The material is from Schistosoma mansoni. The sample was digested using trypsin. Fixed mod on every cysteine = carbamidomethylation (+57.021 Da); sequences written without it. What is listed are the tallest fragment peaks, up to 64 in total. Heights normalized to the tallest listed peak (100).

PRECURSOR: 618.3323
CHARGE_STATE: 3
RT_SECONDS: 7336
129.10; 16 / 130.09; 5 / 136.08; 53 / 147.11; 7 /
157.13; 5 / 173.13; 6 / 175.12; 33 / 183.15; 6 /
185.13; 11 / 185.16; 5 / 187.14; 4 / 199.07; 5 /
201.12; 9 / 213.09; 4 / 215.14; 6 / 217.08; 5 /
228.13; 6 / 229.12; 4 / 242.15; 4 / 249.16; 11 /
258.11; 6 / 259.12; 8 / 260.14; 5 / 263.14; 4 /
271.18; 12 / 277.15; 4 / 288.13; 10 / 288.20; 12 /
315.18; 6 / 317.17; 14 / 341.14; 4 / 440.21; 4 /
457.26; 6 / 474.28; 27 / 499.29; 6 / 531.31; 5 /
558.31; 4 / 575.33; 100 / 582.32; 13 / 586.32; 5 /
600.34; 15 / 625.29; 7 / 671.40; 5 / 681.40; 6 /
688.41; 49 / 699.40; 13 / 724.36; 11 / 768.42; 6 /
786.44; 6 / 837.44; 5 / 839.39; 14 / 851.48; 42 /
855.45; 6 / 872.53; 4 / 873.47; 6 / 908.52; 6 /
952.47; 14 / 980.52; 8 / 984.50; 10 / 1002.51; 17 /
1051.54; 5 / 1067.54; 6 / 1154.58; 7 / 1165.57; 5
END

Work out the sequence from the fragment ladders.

Neutral precursor mass: 1851.975 Da, from m/z 618.3323 at charge 3+.

y ions in order from the C-terminus, measured from water plus a proton (19.018):
y1 175.12: +156.10 = R
y2 288.20: +113.08 = L/I
y3 474.28: +186.08 = W
y4 575.33: +101.05 = T
y5 688.41: +113.08 = L/I
y6 851.48: +163.07 = Y
y7 980.52: +129.04 = E
y8 1067.54: +87.02 = S
y9 1154.58: +87.04 = S
From the last y ion to the intact peptide (MH+): 698.40 = a stretch that the mass alone does not identify

The b ions, taken from the N-terminus, build up from a proton (1.007):
b? 499.29: +498.28 = a stretch that the mass alone does not identify
b? 600.34: +101.05 = T
b? 699.40: +99.06 = V
b? 786.44: +87.04 = S
b? 873.47: +87.03 = S
b? 1002.51: +129.04 = E
b? 1165.57: +163.06 = Y

Together the steps give [498.28 Da]TVSSEYLTWLR, with each open stretch written as its mass. Any L could be I.

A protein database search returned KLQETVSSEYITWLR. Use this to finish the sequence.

KLQE accounts for the 498.28 gap (calc. 498.280).
Total: 1851.973 Da calculated, 1851.975 Da from the precursor.

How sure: 99%
Matched peaks: 136.08 is imm. Y, 173.13 is internal TV-CO, 175.12 is y1, 187.14 is internal IT-CO, 199.07 is internal SE-H2O, 201.12 is internal TV, 215.14 is internal IT, 217.08 is internal SE, 242.15 is internal LQ, 249.16 is internal YI-CO, 258.11 is internal QE, 260.14 is internal TW-CO, 271.18 is y2-NH3, 277.15 is internal YI, 288.13 is internal TW, 288.20 is y2, 457.26 is y3-NH3, 474.28 is y3, 499.29 is b4, 558.31 is y4-NH3, 575.33 is y4, 582.32 is b5-H2O, 600.34 is b5, 671.40 is a6, 681.40 is b6-H2O, 688.41 is y5, 699.40 is b6, 768.42 is b7-H2O, 786.44 is b7, 851.48 is y6, 855.45 is b8-H2O, 873.47 is b8, 980.52 is y7, 984.50 is b9-H2O, 1002.51 is b9, 1067.54 is y8, 1154.58 is y9, 1165.57 is b10